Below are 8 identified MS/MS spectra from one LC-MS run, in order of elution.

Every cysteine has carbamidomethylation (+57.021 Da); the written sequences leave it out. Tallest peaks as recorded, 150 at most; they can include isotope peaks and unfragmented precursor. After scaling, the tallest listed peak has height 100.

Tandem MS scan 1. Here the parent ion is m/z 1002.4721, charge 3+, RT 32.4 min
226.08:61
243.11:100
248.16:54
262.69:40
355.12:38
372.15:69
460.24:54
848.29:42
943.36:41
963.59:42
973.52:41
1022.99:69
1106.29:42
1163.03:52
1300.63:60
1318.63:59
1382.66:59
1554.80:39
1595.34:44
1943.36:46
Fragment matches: 248.16 y2 +TK, 460.24 y4 +PD, 973.52 y8, 1300.63 y11 +PDD, 1022.99 y18++, 243.11 b2 +NQ, 372.15 b3 +E, 226.08 b2-NH3, 355.12 b3-NH3
Candidate: NQEAM(+15.99)NSAVLTSDEKAPDDQKEKPDTK
P(correct): 90%

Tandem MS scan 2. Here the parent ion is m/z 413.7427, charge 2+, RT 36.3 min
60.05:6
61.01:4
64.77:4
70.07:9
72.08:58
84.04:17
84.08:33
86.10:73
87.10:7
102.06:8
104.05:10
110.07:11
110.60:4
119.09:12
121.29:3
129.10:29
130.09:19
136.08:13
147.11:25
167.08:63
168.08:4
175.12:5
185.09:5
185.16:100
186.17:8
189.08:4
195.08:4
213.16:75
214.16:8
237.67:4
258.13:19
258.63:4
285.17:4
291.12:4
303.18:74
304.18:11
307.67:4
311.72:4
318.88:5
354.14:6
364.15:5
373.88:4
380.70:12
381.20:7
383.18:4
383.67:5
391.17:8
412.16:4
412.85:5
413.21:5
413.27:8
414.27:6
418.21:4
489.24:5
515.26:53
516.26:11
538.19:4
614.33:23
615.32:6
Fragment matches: 175.12 y1 +R, 303.18 y2 +Q, 418.21 y3 +D, 515.26 y4 +P, 258.13 y4++, 614.33 y5 +V, 307.67 y5++, 213.16 b2 +VI, 285.17 y2-H2O, 185.16 a2, 70.07 Imm-P, 72.08 Imm-V, 84.04 Imm-Q-NH3, 86.10 Imm-L/I, 87.10 Imm-L/I iso1, 186.17 a2 iso1, 214.16 b2 iso1, 258.63 y4++ iso1, 304.18 y2 iso1, 516.26 y4 iso1
Candidate: VIVPDQR
P(correct): 99%

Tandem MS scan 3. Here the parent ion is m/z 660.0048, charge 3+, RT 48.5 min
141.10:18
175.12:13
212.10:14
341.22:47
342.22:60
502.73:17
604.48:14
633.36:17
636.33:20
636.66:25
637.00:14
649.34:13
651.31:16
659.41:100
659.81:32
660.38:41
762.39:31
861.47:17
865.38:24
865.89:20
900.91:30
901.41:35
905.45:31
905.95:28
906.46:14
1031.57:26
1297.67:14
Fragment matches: 633.36 y6, 762.39 y7 +E, 861.47 y8 +V, 1031.57 y10 +GL, 1297.67 y12 +HE, 649.34 y12++, 905.45 y17++, 502.73 b10++, 141.10 a2, 212.10 internal PN, 905.95 y17++ iso1
Candidate: APNGQNVHEGLVESGTLQK
P(correct): 90%

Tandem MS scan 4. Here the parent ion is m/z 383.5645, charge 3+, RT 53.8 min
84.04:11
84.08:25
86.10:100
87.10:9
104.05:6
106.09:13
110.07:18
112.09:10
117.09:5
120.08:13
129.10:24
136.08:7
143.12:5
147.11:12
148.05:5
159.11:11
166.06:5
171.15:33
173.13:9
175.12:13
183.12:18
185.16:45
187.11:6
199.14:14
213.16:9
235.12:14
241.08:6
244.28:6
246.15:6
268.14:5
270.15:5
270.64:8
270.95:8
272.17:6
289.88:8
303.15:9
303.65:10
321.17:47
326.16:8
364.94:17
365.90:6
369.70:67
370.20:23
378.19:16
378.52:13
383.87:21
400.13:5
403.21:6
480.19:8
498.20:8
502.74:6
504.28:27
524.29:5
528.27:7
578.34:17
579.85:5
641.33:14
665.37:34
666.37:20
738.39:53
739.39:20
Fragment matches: 175.12 y1 +R, 504.28 y4 +EIS, 641.33 y5 +H, 321.17 y5++, 738.39 y6 +P, 369.70 y6++, 213.16 b2 +LV, 185.16 a2, 171.15 internal VV-CO, 199.14 internal VV, 235.12 internal PH, 84.04 Imm-E-H2O, 86.10 Imm-L/I, 110.07 Imm-H, 112.09 Imm-R-NH3, 87.10 Imm-L/I iso1, 370.20 y6++ iso1, 739.39 y6 iso1
Candidate: LVVVPHEISR
P(correct): 99%

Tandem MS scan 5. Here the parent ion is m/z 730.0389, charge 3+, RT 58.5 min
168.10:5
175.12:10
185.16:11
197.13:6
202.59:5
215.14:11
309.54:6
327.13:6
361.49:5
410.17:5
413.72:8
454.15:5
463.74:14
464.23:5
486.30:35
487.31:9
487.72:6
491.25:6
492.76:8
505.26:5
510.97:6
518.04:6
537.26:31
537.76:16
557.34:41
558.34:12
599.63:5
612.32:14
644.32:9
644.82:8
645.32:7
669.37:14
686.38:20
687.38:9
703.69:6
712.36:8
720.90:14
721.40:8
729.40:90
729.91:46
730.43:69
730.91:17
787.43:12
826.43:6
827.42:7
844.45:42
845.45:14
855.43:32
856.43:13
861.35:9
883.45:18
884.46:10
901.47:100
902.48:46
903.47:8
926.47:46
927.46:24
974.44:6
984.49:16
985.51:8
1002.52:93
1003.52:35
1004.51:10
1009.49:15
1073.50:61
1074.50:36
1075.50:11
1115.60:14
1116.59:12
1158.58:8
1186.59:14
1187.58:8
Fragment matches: 175.12 y1 +R, 486.30 y4 +PLT, 557.34 y5 +A, 686.38 y6 +E, 787.43 y7 +T, 844.45 y8 +G, 901.47 y9 +G, 1002.52 y10 +T, 1115.60 y11 +I, 669.37 b6, 855.43 b8 +AD, 926.47 b9 +A, 463.74 b9++, 1073.50 b10 +M(+15.99), 537.26 b10++, 1186.59 b11 +I, 644.32 b12++ +T, 827.42 y8-NH3, 413.72 y8-H2O++, 883.45 y9-H2O, 492.76 y10-H2O++, 185.16 a2, 197.13 internal IT-H2O, 215.14 internal IT, 537.76 b10++ iso1, 558.34 y5 iso1, 644.82 b12++ iso1, 645.32 b12++ iso2, 687.38 y6 iso1, 845.45 y8 iso1, 856.43 b8 iso1, 884.46 y9-H2O iso1, 902.48 y9 iso1, 1003.52 y10 iso1, 1074.50 b10 iso1, 1075.50 b10 iso2, 1187.58 b11 iso1
Candidate: VIQRGDADAM(+15.99)ITGGTEAPLTR
P(correct): 99%

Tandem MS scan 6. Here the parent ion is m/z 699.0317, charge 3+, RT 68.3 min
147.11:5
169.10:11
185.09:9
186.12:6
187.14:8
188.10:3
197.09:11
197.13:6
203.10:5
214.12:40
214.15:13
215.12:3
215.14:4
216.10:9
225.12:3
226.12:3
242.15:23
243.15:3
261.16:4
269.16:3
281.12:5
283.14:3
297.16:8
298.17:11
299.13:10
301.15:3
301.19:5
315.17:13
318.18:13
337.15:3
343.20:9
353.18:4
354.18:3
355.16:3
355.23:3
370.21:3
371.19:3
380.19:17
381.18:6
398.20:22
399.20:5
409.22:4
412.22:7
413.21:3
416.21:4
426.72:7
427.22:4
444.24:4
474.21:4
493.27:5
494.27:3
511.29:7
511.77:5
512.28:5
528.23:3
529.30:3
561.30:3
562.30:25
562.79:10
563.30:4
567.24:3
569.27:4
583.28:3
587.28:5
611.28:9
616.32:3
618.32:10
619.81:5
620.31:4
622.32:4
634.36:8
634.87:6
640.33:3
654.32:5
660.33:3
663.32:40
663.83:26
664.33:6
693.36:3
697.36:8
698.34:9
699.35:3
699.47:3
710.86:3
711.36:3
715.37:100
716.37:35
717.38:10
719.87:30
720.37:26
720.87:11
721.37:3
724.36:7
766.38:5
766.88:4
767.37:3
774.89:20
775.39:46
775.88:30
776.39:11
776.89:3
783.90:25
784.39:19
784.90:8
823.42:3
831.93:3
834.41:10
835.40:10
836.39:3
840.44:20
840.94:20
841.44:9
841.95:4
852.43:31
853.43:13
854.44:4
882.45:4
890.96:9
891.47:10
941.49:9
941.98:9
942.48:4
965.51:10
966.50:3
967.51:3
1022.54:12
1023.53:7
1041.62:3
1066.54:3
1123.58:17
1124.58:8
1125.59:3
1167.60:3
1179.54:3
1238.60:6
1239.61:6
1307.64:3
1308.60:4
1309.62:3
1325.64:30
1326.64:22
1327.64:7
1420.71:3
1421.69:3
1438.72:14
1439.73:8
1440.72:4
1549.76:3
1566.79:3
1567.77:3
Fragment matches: 147.11 y1 +K, 261.16 y2 +N, 318.18 y3 +G, 561.30 y6 +SGV, 618.32 y7 +G, 715.37 y8 +P, 852.43 y9 +H, 426.72 y9++, 965.51 y10 +I, 1022.54 y11 +G, 511.77 y11++, 1123.58 y12 +T, 562.30 y12++, 1238.60 y13 +D, 619.81 y13++, 1325.64 y14 +S, 663.32 y14++, 1438.72 y15 +I, 719.87 y15++, 1566.79 y16 +Q, 783.90 y16++, 840.44 y17++ +I, 890.96 y18++ +T, 941.49 y19++ +T, 214.12 b2 +VN, 315.17 b3 +T, 416.21 b4 +T, 529.30 b5 +I, 301.15 y3-NH3, 697.36 y8-H2O, 835.40 y9-NH3, 1307.64 y14-H2O, 1308.60 y14-NH3, 654.32 y14-H2O++, 1420.71 y15-H2O, 1421.69 y15-NH3, 710.86 y15-H2O++, 1549.76 y16-NH3, 774.89 y16-H2O++, 775.39 y16-NH3++, 882.45 y18-NH3++, 197.09 b2-NH3, 297.16 b3-H2O, 398.20 b4-H2O, 511.29 b5-H2O, 640.33 b6-NH3, 186.12 a2, 693.36 parent-NH3+++, 185.09 internal TT-H2O, 187.14 internal TI-CO, 188.10 internal NT-CO, 197.13 internal TI-H2O, 203.10 internal TT, 214.15 internal IQ-CO, 215.14 internal TI, 216.10 internal NT, 242.15 internal IQ, 299.13 internal PGSG, 343.20 internal TIQ, 355.23 internal IQI, 409.22 internal TGIH, 444.24 internal TTIQ, 215.12 b2 iso1, 243.15 internal IQ iso1, 427.22 y9++ iso1, 512.28 y11++ iso1, 562.79 y12++ iso1, 563.30 y12++ iso2, 620.31 y13++ iso1, 663.83 y14++ iso1, 664.33 y14++ iso2, 711.36 y15-H2O++ iso1, 716.37 y8 iso1, 717.38 y8 iso2, 720.37 y15++ iso1, 720.87 y15++ iso2, 721.37 y15++ iso3, 775.88 y16-NH3++ iso1, 776.39 y16-NH3++ iso2, 776.89 y16-NH3++ iso3, 784.39 y16++ iso1, 784.90 y16++ iso2, 840.94 y17++ iso1, 841.44 y17++ iso2, 841.95 y17++ iso3, 853.43 y9 iso1, 854.44 y9 iso2, 891.47 y18++ iso1, 941.98 y19++ iso1, 942.48 y19++ iso2, 1124.58 y12 iso1, 1125.59 y12 iso2, 1239.61 y13 iso1, 1309.62 y14-NH3 iso1, 1326.64 y14 iso1, 1327.64 y14 iso2, 1439.73 y15 iso1, 1440.72 y15 iso2
Candidate: VNTTIQISDTGIHPGSGVGNK
P(correct): 99%
Likely co-fragmented peptide: GAPEGWVAVVKPGK (2+), giving 226.12 b3, 301.19 y3, 355.16 b4, 966.50 b10

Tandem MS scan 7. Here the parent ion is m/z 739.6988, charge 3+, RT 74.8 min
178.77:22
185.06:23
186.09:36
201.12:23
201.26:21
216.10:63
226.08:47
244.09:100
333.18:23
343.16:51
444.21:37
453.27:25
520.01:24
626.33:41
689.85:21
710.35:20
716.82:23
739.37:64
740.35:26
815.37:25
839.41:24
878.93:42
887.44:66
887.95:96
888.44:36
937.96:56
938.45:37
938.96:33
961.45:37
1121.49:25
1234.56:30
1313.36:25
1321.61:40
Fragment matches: 626.33 y5, 1121.49 y9, 1321.61 y11 +SI, 887.44 y15++, 937.96 y16++ +T, 244.09 b2 +NE, 343.16 b3 +V, 444.21 b4 +T, 716.82 y12-H2O++, 878.93 y15-NH3++, 226.08 b2-H2O, 216.10 a2, 201.12 internal VT, 453.27 internal PLIE
Candidate: NEVTPLIESIDQHDHENVK
P(correct): 90%

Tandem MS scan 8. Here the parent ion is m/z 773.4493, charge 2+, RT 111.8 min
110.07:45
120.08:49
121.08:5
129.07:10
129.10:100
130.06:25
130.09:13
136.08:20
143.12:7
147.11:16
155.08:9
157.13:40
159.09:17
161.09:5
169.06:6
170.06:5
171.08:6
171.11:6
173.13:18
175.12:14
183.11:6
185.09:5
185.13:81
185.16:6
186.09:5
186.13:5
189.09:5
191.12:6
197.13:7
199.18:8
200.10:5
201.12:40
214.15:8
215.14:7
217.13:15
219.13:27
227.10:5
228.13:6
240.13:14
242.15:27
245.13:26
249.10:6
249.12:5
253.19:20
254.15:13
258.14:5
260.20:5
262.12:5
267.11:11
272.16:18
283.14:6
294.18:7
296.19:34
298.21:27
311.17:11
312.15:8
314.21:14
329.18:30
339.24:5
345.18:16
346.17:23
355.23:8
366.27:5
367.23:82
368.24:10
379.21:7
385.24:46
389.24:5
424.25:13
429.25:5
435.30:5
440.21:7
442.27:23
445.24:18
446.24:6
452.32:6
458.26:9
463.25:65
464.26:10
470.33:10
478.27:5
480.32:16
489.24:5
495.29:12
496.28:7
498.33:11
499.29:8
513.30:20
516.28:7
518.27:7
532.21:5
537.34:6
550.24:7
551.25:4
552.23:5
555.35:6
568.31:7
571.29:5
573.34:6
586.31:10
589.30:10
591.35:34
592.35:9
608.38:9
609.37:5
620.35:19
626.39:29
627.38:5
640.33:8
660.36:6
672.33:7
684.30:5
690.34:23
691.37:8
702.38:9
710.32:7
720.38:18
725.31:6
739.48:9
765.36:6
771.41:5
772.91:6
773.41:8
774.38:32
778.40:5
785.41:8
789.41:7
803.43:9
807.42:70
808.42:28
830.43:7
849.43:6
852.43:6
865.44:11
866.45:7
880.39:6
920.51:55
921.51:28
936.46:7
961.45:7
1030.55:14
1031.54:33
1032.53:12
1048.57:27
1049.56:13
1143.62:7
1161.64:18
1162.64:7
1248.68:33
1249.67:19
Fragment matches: 219.13 y2 +TV, 463.25 y4 +PF, 591.35 y5 +K, 807.42 y7 +SE, 920.51 y8 +I, 1048.57 y9 +Q, 1161.64 y10 +L, 1248.68 y11 +S, 185.13 b2 +LA, 298.21 b3 +I, 385.24 b4 +S, 498.33 b5 +L, 626.39 b6 +Q, 739.48 b7 +I, 201.12 y2-H2O, 445.24 y4-H2O, 573.34 y5-H2O, 702.38 y6-H2O, 789.41 y7-H2O, 1030.55 y9-H2O, 1031.54 y9-NH3, 516.28 y9-NH3++, 367.23 b4-H2O, 480.32 b5-H2O, 608.38 b6-H2O, 157.13 a2, 470.33 a5, 214.15 internal LQ-CO, 217.13 internal PF-CO, 240.13 internal EK-H2O, 242.15 internal LQ, 245.13 internal PF, 249.12 internal FT, 254.15 internal AIS-H2O, 258.14 internal EK, 272.16 internal AIS, 296.19 internal ISL-H2O, 311.17 internal SLQ-H2O, 314.21 internal ISL, 329.18 internal SLQ, 345.18 internal SEK, 346.17 internal PFT, 355.23 internal LQI, 442.27 internal ISLQ, 458.26 internal ISEK, 120.08 Imm-F, 121.08 Imm-F iso1, 186.13 b2 iso1, 368.24 b4-H2O iso1, 446.24 y4-H2O iso1, 464.26 y4 iso1, 592.35 y5 iso1, 808.42 y7 iso1, 921.51 y8 iso1, 1162.64 y10 iso1, 1249.67 y11 iso1
Candidate: LAISLQISEKPFTV
P(correct): 99%

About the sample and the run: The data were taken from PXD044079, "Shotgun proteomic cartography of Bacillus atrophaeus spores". The sample derives from Bacillus atrophaeus ATCC 9372. Experimental condition: strain: ATCC 9372; material: spores; extract: SDS-PAGE single band, trypsin digest. enzyme=trypsin. Data acquired on Q Exactive HF.